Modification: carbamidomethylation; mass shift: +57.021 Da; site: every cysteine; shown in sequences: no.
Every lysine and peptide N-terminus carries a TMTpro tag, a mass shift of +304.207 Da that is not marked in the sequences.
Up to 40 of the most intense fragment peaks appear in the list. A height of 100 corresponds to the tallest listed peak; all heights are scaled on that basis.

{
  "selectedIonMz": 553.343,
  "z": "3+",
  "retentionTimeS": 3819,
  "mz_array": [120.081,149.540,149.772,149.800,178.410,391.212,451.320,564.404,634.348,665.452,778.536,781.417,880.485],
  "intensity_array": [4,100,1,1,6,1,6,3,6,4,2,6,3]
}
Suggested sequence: NSQFVITLK
Confidence: very strong, 99%
Intensity explained: 23%
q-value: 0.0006
Protein: E3 SUMO-protein ligase RanBP2 (RANBP2, P49792)
Protein positions: 3169-3177
Protein's organism: Homo sapiens
Precursor neutral mass: 1657.007 Da
Specificity: one end was not made by the enzyme
Fragment ions: 120.081 F immonium, 451.320 y(1), 564.404 y(2), 634.348 b(3), 665.452 y(3), 778.536 y(4), 781.417 b(4), 880.485 b(5)

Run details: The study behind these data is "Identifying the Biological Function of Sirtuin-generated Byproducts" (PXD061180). Sample from Homo sapiens. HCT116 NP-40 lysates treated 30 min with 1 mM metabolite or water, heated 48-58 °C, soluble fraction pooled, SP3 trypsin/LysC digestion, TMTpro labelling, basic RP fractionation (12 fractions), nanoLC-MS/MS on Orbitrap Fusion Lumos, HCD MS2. Proteolysis: trypsin. Instrument = Orbitrap Fusion Lumos; fragmentation = HCD.